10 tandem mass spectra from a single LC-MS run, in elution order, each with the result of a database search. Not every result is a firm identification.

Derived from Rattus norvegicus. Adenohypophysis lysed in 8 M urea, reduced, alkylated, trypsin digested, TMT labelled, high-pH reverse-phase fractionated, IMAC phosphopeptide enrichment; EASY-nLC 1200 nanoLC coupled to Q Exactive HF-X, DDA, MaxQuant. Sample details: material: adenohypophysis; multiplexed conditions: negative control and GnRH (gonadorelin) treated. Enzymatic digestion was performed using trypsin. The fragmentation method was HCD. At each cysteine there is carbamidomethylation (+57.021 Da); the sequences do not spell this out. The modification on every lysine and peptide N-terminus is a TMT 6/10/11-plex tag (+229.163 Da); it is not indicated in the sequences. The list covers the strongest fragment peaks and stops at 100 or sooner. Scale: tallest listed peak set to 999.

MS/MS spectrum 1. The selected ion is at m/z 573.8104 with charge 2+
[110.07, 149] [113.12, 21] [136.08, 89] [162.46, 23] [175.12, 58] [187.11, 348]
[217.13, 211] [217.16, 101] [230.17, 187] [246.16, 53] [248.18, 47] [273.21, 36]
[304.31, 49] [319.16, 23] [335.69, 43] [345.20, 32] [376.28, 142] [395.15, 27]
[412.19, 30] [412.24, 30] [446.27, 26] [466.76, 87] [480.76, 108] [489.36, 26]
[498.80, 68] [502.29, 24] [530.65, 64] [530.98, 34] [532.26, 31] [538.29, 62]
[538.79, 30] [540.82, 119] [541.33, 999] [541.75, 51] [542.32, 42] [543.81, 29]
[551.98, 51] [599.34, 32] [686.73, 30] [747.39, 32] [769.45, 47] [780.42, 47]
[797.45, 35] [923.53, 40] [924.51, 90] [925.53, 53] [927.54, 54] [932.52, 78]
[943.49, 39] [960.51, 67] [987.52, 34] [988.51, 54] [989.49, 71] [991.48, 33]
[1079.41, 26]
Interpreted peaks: -
Likeliest peptide: unassigned

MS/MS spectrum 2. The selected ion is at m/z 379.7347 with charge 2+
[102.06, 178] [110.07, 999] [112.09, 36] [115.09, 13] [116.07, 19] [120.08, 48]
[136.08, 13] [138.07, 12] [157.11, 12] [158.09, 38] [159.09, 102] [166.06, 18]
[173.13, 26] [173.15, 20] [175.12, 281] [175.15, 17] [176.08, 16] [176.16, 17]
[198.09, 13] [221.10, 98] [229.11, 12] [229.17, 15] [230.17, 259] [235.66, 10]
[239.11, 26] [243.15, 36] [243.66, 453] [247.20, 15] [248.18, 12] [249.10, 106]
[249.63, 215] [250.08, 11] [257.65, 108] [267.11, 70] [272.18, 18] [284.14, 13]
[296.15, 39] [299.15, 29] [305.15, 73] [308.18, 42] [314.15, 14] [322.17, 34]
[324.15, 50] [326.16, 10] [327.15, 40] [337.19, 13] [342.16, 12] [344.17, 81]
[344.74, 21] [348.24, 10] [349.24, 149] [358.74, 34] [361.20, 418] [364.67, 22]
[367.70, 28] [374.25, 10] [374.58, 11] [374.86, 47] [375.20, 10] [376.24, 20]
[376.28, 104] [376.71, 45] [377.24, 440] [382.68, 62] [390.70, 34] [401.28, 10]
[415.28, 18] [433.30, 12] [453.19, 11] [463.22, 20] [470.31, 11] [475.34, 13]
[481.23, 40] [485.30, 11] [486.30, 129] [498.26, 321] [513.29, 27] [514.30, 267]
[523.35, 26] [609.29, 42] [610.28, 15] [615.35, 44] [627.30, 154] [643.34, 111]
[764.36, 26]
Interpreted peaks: -
Likeliest peptide: unknown

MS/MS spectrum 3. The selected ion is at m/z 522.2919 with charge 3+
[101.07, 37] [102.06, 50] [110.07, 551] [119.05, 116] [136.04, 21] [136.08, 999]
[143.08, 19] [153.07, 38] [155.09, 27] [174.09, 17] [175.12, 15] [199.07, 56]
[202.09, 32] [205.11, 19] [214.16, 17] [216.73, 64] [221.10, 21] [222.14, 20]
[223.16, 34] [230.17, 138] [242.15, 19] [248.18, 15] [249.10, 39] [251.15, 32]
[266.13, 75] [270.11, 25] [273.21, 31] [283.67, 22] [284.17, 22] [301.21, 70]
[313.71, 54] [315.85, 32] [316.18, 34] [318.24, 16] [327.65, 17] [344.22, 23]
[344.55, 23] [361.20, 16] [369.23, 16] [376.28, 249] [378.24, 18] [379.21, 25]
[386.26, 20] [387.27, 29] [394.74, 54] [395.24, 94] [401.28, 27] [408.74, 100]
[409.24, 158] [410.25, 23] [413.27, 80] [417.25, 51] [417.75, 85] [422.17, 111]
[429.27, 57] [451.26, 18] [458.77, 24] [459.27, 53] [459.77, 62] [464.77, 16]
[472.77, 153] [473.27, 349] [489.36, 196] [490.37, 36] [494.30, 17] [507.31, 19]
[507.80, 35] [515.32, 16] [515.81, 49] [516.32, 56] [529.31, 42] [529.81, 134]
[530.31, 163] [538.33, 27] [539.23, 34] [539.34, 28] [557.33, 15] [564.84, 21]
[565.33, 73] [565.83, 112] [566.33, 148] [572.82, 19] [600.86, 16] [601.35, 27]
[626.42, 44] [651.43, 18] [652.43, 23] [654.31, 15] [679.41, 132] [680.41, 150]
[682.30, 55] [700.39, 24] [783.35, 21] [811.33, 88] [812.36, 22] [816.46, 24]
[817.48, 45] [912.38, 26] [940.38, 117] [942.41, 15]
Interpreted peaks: 376.28 -> y1+, 301.21 -> b1+, 429.27 -> b2+, 530.31 -> b3+, 273.21 -> a1+, 401.28 -> a2+, 101.07 -> immonium Q, 102.06 -> immonium E, 230.17 -> intact tag
Likeliest peptide: AQTVTSDQEK
Estimated confidence: 30%
Other candidates: something else (prob. 70%)

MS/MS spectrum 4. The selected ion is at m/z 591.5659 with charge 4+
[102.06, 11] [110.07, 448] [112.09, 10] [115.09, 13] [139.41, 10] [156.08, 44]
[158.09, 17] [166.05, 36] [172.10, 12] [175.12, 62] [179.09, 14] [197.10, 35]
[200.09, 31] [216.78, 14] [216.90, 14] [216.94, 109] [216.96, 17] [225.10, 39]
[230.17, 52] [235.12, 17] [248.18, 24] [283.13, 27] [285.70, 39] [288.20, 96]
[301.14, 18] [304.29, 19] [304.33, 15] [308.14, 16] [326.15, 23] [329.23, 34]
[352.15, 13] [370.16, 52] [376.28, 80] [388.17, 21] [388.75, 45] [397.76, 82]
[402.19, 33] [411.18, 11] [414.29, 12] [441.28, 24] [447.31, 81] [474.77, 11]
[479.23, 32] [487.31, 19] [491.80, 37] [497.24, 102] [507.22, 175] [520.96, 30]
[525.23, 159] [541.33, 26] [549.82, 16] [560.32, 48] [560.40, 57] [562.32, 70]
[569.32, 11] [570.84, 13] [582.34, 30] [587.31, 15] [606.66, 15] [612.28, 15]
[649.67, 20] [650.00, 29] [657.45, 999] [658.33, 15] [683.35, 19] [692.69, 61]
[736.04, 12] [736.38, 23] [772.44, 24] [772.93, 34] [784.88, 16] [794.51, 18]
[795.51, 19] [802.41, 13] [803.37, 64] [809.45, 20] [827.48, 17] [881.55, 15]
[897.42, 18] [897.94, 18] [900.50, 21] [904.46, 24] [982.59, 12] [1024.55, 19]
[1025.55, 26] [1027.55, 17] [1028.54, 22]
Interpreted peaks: 175.12 -> y1+, 288.20 -> y2+, 803.37 -> y6+, 402.19 -> y6++, 612.28 -> y10++, 897.42 -> y15++, 414.29 -> b2+, 285.70 -> b3++, 570.84 -> b8++, 520.96 -> b12+++, 606.66 -> b14+++, 649.67 -> b15+++, 692.69 -> b16+++, 158.09 -> y1-NH3+, 562.32 -> b8-NH3++, 772.44 -> b12-NH3++, 587.31 -> precursor-NH3++++, 102.06 -> immonium E, 112.09 -> immonium R-NH3, 230.17 -> intact tag, 650.00 -> b15+++ isotope
Likeliest peptide: LARPESTRPPPEPCEELR
Estimated confidence: 65%
Other candidates: something else (prob. 35%)

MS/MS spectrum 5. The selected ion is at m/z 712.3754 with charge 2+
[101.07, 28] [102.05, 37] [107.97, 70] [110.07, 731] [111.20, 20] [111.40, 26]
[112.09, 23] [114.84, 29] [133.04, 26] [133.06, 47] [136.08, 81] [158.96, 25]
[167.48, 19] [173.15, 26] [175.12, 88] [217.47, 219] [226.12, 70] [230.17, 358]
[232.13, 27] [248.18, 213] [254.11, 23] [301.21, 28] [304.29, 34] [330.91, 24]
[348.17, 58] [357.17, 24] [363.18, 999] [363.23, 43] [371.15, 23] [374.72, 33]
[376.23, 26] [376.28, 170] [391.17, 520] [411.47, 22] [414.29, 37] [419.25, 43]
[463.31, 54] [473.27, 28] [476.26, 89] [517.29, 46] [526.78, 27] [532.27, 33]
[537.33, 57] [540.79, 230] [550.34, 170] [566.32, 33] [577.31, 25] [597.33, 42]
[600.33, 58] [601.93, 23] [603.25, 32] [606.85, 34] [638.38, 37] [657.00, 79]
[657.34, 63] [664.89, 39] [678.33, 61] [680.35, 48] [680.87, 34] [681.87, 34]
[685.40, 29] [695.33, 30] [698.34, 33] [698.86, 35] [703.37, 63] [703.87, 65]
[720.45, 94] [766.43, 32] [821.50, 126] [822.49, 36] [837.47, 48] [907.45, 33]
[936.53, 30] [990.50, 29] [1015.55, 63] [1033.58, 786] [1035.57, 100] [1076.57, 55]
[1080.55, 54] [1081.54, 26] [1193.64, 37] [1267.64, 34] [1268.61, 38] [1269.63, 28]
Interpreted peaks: -
Likeliest peptide: none found

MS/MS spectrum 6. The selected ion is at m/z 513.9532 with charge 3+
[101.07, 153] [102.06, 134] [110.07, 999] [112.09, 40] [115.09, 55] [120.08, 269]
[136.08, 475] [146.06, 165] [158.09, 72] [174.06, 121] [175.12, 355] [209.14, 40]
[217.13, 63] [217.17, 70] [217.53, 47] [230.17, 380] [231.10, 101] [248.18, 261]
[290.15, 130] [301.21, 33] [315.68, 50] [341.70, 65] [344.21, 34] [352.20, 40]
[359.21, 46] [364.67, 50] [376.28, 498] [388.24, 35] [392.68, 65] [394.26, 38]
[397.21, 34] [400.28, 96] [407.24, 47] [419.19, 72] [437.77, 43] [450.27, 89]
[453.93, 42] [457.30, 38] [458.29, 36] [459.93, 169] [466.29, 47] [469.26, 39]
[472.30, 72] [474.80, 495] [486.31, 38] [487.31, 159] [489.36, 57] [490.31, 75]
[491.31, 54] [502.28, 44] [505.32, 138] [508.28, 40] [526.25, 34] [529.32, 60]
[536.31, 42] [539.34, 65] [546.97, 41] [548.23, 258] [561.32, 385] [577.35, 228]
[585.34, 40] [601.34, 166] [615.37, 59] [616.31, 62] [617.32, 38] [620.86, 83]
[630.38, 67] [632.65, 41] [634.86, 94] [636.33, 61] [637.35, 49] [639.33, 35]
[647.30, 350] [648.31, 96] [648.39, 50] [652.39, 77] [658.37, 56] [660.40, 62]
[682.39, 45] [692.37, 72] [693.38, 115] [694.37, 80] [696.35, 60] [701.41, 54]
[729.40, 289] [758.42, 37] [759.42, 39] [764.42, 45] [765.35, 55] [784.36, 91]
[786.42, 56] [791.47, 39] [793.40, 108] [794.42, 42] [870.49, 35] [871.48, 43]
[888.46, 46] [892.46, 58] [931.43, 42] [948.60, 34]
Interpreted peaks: 376.28 -> y1+, 577.35 -> y3+, 648.39 -> y4+, 359.21 -> b1+, 472.30 -> b2+, 601.34 -> b3+, 729.40 -> b4+, 892.46 -> b5+, 630.38 -> y4-H2O+, 794.42 -> y5-NH3+, 701.41 -> a4+, 101.07 -> immonium Q, 102.06 -> immonium E, 136.08 -> immonium Y, 230.17 -> intact tag
Likeliest peptide: EIEQYASNK
Estimated confidence: 95%
PTMs: only the fixed ones | Molecular formula: C62[13C]8H112N14[15N]2O22 | Monoisotopic mass: 1538.8346 Da | Stretches of unproven order: S7-N8

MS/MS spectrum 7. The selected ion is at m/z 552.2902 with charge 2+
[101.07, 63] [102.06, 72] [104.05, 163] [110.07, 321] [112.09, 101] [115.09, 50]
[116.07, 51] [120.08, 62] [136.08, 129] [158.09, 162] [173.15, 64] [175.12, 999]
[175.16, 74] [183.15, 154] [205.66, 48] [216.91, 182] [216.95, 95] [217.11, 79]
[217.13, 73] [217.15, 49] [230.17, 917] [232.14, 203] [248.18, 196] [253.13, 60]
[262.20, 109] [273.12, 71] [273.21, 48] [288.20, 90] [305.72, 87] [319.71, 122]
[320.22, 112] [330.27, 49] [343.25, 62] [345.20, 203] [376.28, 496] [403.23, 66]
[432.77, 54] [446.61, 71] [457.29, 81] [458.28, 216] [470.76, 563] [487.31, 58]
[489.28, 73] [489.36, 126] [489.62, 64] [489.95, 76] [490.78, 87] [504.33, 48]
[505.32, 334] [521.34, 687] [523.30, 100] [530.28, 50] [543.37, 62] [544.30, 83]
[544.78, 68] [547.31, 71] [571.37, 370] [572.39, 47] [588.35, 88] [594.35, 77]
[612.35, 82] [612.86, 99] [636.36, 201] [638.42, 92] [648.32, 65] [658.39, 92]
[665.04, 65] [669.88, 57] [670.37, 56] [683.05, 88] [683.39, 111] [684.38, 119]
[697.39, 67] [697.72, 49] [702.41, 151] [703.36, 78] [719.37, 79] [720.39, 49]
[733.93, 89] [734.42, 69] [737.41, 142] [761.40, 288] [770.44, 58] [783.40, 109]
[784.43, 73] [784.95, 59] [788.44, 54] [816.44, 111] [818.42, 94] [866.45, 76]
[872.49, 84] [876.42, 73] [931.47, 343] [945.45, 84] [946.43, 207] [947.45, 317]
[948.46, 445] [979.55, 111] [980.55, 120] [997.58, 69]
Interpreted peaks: -
Likeliest peptide: no reliable match

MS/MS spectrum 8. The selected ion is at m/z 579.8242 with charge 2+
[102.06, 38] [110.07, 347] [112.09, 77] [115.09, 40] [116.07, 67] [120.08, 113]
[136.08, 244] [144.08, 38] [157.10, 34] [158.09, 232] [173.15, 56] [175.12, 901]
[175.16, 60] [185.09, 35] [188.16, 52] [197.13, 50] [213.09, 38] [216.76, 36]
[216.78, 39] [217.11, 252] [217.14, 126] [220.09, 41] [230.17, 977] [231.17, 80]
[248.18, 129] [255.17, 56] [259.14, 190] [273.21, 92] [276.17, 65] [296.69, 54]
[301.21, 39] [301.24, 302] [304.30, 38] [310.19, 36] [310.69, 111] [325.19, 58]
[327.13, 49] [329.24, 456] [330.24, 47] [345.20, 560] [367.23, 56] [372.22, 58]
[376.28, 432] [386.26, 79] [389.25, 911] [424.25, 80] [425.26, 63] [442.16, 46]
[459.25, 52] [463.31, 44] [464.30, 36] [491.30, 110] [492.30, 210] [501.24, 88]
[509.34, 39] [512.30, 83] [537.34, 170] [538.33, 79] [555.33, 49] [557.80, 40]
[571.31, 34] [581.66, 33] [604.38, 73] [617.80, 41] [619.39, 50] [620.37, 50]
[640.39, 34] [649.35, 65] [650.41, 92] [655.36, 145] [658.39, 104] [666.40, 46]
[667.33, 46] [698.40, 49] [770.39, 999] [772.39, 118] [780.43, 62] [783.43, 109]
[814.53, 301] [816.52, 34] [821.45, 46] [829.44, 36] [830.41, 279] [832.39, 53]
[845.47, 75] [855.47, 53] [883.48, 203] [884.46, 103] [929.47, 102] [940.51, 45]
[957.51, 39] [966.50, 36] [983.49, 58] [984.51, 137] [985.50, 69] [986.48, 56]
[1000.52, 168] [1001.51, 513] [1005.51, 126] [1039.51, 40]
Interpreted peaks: 175.12 -> y1+, 276.17 -> y2+, 389.25 -> y3+, 830.41 -> y6+, 329.24 -> b1+, 492.30 -> b2+, 655.36 -> b3+, 770.39 -> b4+, 883.48 -> b5+, 158.09 -> y1-NH3+, 259.14 -> y2-NH3+, 372.22 -> y3-NH3+, 301.24 -> a1+, 571.31 -> precursor-NH3++, 442.16 -> YYD internal, 112.09 -> immonium R-NH3, 136.08 -> immonium Y, 230.17 -> intact tag, 231.17 -> intact tag isotope
Likeliest peptide: VYYDLTR
Estimated confidence: 85%
Other candidates: something else (prob. 15%)
PTMs: only the fixed ones | Molecular formula: C51[13C]4H84N11[15N]O15 | Monoisotopic mass: 1157.6284 Da | Stretches of unproven order: none

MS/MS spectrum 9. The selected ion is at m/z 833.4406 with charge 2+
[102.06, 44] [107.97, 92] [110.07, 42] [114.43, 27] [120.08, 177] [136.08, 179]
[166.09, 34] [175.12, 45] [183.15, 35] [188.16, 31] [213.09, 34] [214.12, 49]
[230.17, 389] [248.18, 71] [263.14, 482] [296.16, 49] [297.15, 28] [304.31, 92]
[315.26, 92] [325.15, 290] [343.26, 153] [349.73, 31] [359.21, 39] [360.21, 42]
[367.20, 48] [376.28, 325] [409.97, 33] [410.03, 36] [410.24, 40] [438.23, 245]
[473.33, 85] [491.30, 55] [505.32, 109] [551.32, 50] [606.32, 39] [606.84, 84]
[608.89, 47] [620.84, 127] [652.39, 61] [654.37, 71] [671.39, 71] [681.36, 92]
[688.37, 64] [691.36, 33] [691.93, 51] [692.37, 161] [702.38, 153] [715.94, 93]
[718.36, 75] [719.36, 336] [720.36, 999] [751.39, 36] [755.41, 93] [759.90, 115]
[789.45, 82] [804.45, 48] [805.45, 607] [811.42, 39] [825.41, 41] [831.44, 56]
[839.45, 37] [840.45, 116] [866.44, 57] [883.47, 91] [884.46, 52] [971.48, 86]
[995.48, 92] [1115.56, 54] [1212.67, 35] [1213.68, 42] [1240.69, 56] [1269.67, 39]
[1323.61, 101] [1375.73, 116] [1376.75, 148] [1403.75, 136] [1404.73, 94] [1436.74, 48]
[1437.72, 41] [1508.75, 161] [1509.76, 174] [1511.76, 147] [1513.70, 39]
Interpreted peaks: -
Likeliest peptide: no confident match

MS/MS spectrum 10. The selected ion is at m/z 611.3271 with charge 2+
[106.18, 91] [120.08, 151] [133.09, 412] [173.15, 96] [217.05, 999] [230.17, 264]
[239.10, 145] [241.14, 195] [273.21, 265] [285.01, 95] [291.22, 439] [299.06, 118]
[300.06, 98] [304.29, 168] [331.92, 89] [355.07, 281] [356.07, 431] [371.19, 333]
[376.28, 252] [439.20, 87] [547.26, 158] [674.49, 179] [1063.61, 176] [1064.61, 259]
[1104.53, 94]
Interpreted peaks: -
Likeliest peptide: not identified